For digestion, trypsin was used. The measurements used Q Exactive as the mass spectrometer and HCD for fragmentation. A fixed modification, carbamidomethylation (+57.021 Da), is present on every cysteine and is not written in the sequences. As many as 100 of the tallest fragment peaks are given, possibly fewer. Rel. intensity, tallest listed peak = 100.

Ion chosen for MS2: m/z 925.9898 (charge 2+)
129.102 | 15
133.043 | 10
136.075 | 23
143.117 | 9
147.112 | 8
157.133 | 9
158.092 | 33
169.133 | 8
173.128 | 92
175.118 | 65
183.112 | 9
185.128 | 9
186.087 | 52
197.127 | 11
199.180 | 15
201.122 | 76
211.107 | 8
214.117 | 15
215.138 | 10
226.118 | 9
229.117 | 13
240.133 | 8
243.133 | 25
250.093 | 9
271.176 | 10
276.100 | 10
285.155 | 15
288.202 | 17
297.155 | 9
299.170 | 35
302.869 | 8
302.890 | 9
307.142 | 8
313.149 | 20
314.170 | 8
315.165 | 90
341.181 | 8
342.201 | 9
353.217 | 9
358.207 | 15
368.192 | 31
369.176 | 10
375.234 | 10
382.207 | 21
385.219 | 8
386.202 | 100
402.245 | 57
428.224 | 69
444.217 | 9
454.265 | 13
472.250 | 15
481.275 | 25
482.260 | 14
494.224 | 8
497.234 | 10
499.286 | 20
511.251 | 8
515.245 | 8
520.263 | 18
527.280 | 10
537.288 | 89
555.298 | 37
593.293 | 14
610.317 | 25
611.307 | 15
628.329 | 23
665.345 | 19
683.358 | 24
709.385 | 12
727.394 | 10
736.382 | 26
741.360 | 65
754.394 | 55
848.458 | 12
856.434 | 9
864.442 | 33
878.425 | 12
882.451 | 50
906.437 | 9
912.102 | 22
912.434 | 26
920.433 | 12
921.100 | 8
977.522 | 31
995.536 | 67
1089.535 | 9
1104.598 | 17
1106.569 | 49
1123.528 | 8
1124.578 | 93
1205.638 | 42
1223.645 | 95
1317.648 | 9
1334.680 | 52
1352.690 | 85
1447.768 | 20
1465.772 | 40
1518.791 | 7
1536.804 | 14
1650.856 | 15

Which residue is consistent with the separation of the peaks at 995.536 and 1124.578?
The spacing of 129.042 matches glutamate (E), whose residue mass is 129.043.

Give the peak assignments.
175.118 y1 +R | 288.202 y2 +L | 402.245 y3 +N | 555.298 y4 +H(+15.99) | 683.358 y5 +Q | 754.394 y6 +A | 882.451 y7 +Q | 995.536 y8 +L | 1124.578 y9 +E | 1223.645 y10 +V | 1352.690 y11 +E | 1465.772 y12 +L | 1536.804 y13 +A | 1650.856 y14 +N | 201.122 b2 +TV | 315.165 b3 +N | 386.202 b4 +A | 499.286 b5 +L | 628.329 b6 +E | 727.394 b7 +V | 856.434 b8 +E | 158.092 y1-NH3 | 271.176 y2-NH3 | 385.219 y3-NH3 | 537.288 y4-H2O | 1106.569 y9-H2O | 1205.638 y10-H2O | 1334.680 y11-H2O | 1447.768 y12-H2O | 1518.791 y13-H2O | 183.112 b2-H2O | 297.155 b3-H2O | 368.192 b4-H2O | 369.176 b4-NH3 | 481.275 b5-H2O | 482.260 b5-NH3 | 610.317 b6-H2O | 611.307 b6-NH3 | 709.385 b7-H2O | 173.128 a2 | 358.207 a4 | 157.133 internal-AL-CO | 185.128 internal-AL | 186.087 internal-NA | 211.107 internal-EV-H2O | 214.117 internal-VN | 215.138 internal-LE-CO | 229.117 internal-EV | 243.133 internal-LE | 285.155 internal-VNA | 299.170 internal-NAL | 314.170 internal-ALE | 342.201 internal-LEV

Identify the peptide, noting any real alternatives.
TVNALEVELQAQH(+15.99)NLR (prob. 90%)

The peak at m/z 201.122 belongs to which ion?
m/z 201.122 is b2: the first 2 residues (TV), charge 1+.

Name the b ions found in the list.
b2, b3, b4, b5, b6, b7 and b8.

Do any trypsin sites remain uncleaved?
No, none.

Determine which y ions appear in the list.
y1, y2, y3, y4, y5, y6, y7, y8, y9, y10, y11, y12, y13 and y14.